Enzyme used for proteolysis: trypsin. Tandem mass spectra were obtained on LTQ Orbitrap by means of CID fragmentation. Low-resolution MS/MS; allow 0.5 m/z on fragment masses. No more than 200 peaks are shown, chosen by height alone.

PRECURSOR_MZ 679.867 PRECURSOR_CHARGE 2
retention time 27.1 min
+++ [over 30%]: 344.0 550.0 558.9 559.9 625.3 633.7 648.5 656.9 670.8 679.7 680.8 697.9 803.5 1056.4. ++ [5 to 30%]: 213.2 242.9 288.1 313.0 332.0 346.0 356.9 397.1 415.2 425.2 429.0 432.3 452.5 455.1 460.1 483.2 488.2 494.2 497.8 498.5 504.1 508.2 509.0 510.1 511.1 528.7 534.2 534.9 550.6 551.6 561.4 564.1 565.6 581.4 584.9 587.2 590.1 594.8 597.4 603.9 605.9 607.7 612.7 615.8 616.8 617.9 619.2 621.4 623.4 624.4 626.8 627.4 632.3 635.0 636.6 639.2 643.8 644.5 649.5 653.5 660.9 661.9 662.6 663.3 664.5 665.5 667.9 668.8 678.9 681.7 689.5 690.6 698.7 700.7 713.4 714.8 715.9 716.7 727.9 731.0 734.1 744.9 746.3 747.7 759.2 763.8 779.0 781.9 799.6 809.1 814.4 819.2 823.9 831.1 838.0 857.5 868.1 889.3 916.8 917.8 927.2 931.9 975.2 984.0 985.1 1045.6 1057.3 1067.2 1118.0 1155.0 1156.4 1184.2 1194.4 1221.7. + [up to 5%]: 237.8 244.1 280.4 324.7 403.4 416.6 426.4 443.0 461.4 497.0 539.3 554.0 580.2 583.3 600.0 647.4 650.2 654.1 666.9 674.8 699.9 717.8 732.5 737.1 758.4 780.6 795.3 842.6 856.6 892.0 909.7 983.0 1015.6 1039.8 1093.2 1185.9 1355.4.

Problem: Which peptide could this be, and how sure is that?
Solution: IETVLNEKEQR [99%]

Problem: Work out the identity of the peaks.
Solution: b2 242.9; b3 344.0; b4-H2O 425.2; b4 443.0; y8^2+ 508.2; y9^2+ 558.9; y10^2+ 623.4; parent-H2O^2+ 670.8; y6 803.5; b8 927.2; b9 1056.4; b9 13C 1057.3

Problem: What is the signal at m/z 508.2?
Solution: It is y8^2+ at m/z 508.2: the last 8 residues (VLNEKEQR), charge 2+.

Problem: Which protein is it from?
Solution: Large ribosomal subunit protein uL29 (rpmC, A0ABQ0E9A6), residues 65 to 75.

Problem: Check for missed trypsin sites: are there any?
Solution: 1, located after K8.

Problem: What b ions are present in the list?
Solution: b2, b3, b4, b8 and b9.